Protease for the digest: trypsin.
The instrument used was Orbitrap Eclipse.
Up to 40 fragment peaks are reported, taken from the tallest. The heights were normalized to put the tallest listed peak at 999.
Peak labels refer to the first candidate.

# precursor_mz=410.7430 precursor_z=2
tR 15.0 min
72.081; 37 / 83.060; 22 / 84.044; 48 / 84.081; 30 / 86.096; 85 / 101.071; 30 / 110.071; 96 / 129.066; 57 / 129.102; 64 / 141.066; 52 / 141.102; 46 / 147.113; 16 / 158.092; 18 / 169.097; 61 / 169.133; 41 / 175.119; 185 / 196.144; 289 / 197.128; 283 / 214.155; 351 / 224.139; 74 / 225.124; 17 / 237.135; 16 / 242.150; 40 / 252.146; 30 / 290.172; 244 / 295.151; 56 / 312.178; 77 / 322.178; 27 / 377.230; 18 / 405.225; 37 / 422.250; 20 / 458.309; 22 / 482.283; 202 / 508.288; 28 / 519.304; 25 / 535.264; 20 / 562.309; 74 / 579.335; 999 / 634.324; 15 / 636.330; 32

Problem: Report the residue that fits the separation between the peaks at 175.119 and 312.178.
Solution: A gap of 137.059 fits histidine (H), residue mass 137.059.

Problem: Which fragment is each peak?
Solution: 72.081: Imm-V, 84.044: Imm-Q-NH3, 86.096: Imm-L/I, 101.071: a1, 110.071: Imm-H, 141.102: int. PA-CO, 158.092: y1-NH3, 169.097: int. PA, 175.119: y1, 214.155: a2, 224.139: b2-H2O, 225.124: b2-NH3, 237.135: int. VH, 242.150: b2, 290.172: y5(2+), 295.151: y2-NH3, 312.178: y2, 322.178: b3-NH3, 405.225: int. PAVH, 482.283: y4, 562.309: y5-NH3, 579.335: y5

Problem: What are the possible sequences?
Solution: QLPAVHR - high

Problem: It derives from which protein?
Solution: Ribosomal protein L15 (RPL15, A0A125YX57), residues 32 to 38.